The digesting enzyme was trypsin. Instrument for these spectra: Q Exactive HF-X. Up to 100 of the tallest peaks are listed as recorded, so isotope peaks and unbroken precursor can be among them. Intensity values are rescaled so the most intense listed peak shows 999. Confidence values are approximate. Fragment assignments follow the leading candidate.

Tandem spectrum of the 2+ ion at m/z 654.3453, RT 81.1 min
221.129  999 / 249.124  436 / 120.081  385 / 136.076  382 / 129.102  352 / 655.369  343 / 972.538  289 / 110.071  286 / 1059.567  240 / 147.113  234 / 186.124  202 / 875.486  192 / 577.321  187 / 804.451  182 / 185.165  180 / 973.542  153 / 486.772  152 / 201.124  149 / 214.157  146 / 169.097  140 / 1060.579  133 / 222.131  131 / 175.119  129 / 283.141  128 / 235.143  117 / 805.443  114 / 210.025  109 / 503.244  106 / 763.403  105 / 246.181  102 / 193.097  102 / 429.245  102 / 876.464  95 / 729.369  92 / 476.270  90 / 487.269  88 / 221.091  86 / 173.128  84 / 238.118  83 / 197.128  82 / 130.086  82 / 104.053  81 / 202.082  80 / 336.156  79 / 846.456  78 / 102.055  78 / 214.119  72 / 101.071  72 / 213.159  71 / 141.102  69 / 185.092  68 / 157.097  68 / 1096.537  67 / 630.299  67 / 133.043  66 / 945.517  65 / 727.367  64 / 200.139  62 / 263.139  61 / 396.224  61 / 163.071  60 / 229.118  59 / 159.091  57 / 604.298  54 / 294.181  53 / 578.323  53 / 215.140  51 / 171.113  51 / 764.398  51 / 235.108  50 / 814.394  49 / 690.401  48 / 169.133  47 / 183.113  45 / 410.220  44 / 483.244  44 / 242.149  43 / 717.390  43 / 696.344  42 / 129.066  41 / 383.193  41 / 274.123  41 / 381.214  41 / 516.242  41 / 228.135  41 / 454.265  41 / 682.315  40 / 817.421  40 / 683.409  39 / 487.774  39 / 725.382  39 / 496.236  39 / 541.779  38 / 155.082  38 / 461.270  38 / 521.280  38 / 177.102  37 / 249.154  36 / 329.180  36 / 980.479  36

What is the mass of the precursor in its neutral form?
That works out to 1306.676 Da: (m/z − 1.00728) × 2.

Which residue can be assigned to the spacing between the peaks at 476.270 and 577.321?
The separation is 101.051, consistent with threonine (T) at residue mass 101.048.

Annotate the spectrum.
221.129: a2
249.124: b2
120.081: immonium F
129.102: y1-H2O
972.538: y9
1059.567: y10
147.113: y1
875.486: y8
577.321: y5
804.451: y7
973.542: y9 iso1
486.772: y9++
1060.579: y10 iso1
222.131: a2 iso1
283.141: int. PAN
246.181: y2
429.245: y8-H2O++
476.270: y4
130.086: y1-NH3
336.156: b3
102.055: immonium E
396.224: int. PANI
578.323: y5 iso1
690.401: y6
521.280: y10-H2O++
329.180: int. NIT

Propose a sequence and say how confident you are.
* TFSPANITTEVK | firm

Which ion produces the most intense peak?
Peak m/z 221.129 -> a2: the first 2 residues (TF), charge 1+, minus CO.

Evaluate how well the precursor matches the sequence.
Error -0.6 ppm vs. calculated m/z 654.3457.

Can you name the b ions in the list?
b2 and b3.